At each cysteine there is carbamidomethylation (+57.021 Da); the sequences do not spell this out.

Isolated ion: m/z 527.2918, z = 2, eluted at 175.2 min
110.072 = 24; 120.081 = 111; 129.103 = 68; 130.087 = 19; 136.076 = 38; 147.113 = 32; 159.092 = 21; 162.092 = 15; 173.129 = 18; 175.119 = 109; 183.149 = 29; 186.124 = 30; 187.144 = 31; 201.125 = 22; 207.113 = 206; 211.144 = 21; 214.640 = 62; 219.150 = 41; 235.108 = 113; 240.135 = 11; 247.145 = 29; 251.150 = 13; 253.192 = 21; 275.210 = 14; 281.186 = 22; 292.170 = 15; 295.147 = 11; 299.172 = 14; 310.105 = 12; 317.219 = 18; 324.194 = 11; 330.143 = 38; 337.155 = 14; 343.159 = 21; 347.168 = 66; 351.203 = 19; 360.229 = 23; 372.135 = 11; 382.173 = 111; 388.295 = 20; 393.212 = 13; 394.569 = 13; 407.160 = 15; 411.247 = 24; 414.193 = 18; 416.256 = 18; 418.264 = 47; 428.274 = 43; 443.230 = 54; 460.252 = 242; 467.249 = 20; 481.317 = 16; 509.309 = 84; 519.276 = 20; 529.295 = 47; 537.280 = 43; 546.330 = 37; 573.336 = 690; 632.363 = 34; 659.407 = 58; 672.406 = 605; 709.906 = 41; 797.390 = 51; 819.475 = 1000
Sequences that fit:
1) SFFVIIGDR (very strong)
Modified residues: none
Elemental formula: C50H76N12O13
Calculated monoisotopic mass: 1052.5655 Da
Intensity explained: 73%
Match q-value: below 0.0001
Order not shown by the fragments: S1-F2, G7-D8
Fragment matches:
m/z 819.475: y7
m/z 573.336: y5
m/z 672.406: y6
m/z 460.252: y4
m/z 207.113: a2
m/z 235.108: b2
m/z 120.081: imm. F
m/z 382.173: b3
m/z 175.119: y1
m/z 347.168: y3
m/z 443.230: y4-NH3
m/z 219.150: int FV-CO
m/z 330.143: y3-NH3
m/z 247.145: int FV
m/z 360.229: int FVI
m/z 295.147: int FF

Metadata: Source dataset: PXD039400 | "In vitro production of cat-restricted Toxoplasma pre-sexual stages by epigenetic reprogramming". Organisms in this study: Homo sapiens and Toxoplasma gondii RH. The sample: strain: RH AP2XII-1 mAID / AP2XI-2 mAID; material: infected human foreskin fibroblast cells; genotype: AP2XII-1 and AP2XI-2 conditional double knockdown (auxin-inducible degron); treatment: indole-3-acetic acid (AP2 depletion); time: 48 h; medium: DMEM with 10% fetal bovine serum. Digestion protease: trypsin. Instrument used: Q Exactive HF.